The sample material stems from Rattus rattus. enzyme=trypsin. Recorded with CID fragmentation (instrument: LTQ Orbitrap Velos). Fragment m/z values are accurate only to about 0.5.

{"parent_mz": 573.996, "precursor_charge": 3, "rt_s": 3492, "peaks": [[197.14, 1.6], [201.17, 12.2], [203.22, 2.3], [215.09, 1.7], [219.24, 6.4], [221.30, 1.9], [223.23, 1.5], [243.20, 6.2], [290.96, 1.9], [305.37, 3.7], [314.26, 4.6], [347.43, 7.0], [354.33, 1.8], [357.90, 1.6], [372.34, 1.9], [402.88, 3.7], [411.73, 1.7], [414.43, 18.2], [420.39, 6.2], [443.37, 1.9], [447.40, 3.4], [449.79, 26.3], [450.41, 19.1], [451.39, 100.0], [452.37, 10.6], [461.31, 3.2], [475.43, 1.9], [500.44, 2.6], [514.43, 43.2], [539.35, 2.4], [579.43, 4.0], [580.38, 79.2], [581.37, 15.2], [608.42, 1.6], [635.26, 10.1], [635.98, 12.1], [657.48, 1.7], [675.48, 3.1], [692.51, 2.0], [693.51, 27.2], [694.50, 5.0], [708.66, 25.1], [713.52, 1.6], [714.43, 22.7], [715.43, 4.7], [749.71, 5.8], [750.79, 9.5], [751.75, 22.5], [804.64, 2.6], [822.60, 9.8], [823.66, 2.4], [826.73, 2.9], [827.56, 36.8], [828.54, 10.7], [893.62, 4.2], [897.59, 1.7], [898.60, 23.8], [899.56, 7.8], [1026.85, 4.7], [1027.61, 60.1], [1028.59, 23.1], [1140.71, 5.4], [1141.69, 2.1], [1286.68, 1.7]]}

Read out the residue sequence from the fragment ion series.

The precursor has m/z 573.996 and charge 3+, which gives a neutral mass of 1718.966 Da.

y ladder as read from the C-terminus, with water plus a proton (19.018) as the base:
y1 451.39: +432.37 = K(+304.21)
y2 580.38: +128.99 = E
y3 693.51: +113.13 = L/I
y4 822.60: +129.09 = E
y5 893.62: +71.02 = A
Taking the last y ion from MH+ leaves 826.35 = a gap, not read here

Starting from a proton (1.007), the b series reads from the N-terminus:
b1 420.39: +419.38 = D with the terminal +304.21
b3 714.43: +294.04 = a gap that could be F + F, or F + M(+15.99), or M + Y, or M(+15.99) + M(+15.99)
b4 827.56: +113.13 = L/I
b5 898.60: +71.04 = A
b6 1027.61: +129.01 = E
b7 1140.71: +113.10 = L/I
Last b ion to whole peptide (MH+, less water): 561.25 = a gap that could be E + K(+304.21)

These singly charged ions give only part of the sequence: (itraq8)-D<294.04>LAELEK(itraq8). L = Leu or Ile.

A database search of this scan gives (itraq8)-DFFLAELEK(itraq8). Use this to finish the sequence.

FF accounts for the 294.04 gap (calc. 294.137).
Whole peptide: calculated 1718.970 Da, measured 1718.966.

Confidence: 99%
Fragment assignments:
y3^2 347.43
y4-H2O^2 402.88
b4^2 414.43
b1 420.39
y5^2 447.40
b5^2 449.79
y1 451.39
y1 M+1 452.37
b6^2 514.43
a2 539.35
y2 580.38
y2 M+1 581.37
b8^2 635.26
y3-H2O 675.48
y3 693.51
y3 M+1 694.50
b3 714.43
b3 M+1 715.43
y4-H2O 804.64
y4 822.60
y4 M+1 823.66
b4 827.56
b4 M+1 828.54
y5 893.62
b5 898.60
b5 M+1 899.56
b6 1027.61
b6 M+1 1028.59
b7 1140.71
b7 M+1 1141.69